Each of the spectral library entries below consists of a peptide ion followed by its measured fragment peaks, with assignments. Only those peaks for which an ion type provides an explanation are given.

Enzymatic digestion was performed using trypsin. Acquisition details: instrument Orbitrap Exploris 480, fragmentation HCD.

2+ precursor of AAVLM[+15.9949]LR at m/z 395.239
104.0539 9 imm. M
115.0873 49 a2
143.0823 41 b2
175.1200 29 y1
242.1515 8 b3
271.1760 4 y2-NH3
274.6687 5 y4++
288.2043 28 y2
324.2006 9 y5++
371.2425 14 y3-CH4SO
435.2401 41 y3
484.3273 55 y4-CH4SO
548.3256 100 y4
583.3965 58 y5-CH4SO
647.3950 54 y5
654.4318 11 y6-CH4SO
718.4363 17 y6
Chance of being right: 99%

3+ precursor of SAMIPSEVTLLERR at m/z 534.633
104.0534 23 imm. M
131.0824 18 a2
159.0777 10 b2
175.1207 7 y1
290.1191 14 b3
296.1253 3 int(PSE-H2O)
314.1376 3 int(PSE)
331.2227 4 y2
443.7792 5 y7++
551.8209 7 y9++
591.3380 5 y10-H2O++
591.8341 8 y10-NH3++
600.3446 100 y10++
656.8831 13 y11++
722.4097 25 y12++
Chance of being right: 99%

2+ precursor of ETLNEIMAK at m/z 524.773
101.1082 3 imm. K
102.0556 15 a1
104.0537 3 imm. M
129.1030 37 y1-H2O
130.0872 19 y1-NH3
147.1137 39 y1
187.1452 14 int(TL-CO)
200.1407 7 y2-H2O
203.1043 23 a2
213.0883 32 b2-H2O
215.1410 5 int(TL)
218.1513 47 y2
228.1360 12 int(LN)
231.0996 15 b2
243.1371 3 int(EI)
244.0942 19 int(NE)
326.1727 8 b3-H2O
339.1689 3 int(LNE-H2O)
349.1926 61 y3
357.1790 27 int(LNE)
374.1771 4 int(EIM)
401.2145 3 y7-NH3++
409.7270 3 y7++
440.2167 11 b4-H2O
462.2776 34 y4
488.2204 7 int(NEIM)
569.2591 30 b5-H2O
573.3060 10 y5-H2O
591.3199 41 y5
682.3461 3 b6-H2O
687.3556 5 y6-H2O
688.3370 25 y6-NH3
705.3644 100 y6
801.4234 8 y7-NH3
818.4485 56 y7
919.4944 9 y8
Chance of being right: 99%

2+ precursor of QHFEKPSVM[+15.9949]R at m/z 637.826
110.0722 5 imm. H
175.1207 9 y1
248.1148 24 b2-H2O
249.0986 48 b2-NH3
266.1268 17 b2
396.1702 18 b3-NH3
413.1963 8 b3
505.2617 6 y8++
524.2285 6 b4-H2O
525.2172 16 b4-NH3
541.3139 36 y5-CH4SO
541.7950 7 y9-CH4SO++
573.7921 17 y9++
605.3089 68 y5
605.8223 17 p-CH4SO++
628.8176 78 p-H2O++
629.3134 100 p-NH3++
733.4024 29 y6
798.4509 15 y7-CH4SO
862.4410 20 y7
945.5151 32 y8-CH4SO
1009.5173 31 y8
Chance of being right: 99%

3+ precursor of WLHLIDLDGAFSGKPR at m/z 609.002
110.0720 23 imm. H
120.0815 82 imm. F
159.0925 12 imm. W
175.1195 7 y1
186.1253 4 int(GK)
207.1147 3 int(FS-CO)
223.1559 12 int(LH-CO)
229.1200 7 int(ID)
229.1502 4 y4++
235.1098 3 int(FS)
251.1519 22 int(LH)
255.1486 10 y2-NH3
272.1753 32 y2
272.6656 21 y5++
286.1411 4 int(LDG)
337.1963 5 y6-H2O++
342.2049 5 int(LID)
346.1986 32 y6++
364.2361 8 int(LHL)
381.7180 7 y7++
400.2700 4 y3
410.2301 15 y8++
437.2331 29 b3
457.2909 44 y4
467.7410 7 y9++
479.2643 8 int(HLID)
509.2790 26 y14+++
522.3215 3 a4
524.2857 9 y10++
532.2877 7 b9++
544.3230 100 y5
546.9745 5 y15+++
550.3175 12 b4
581.8008 8 y11++
603.3248 6 p-NH3+++
629.3309 3 y12-H2O++
638.3436 17 y12++
663.3999 9 b5
691.3925 68 y6
694.8859 13 y13++
762.4256 11 y7
763.4150 24 y14++
778.4303 19 b6
819.4528 26 y8
891.5097 6 b7
934.4794 18 y9
1006.5419 6 b8
1047.5659 5 y10
1063.5658 17 b9
1134.5990 18 b10
1162.5955 10 y11
1275.6813 8 y12
1388.7677 3 y13
Chance of being right: 99%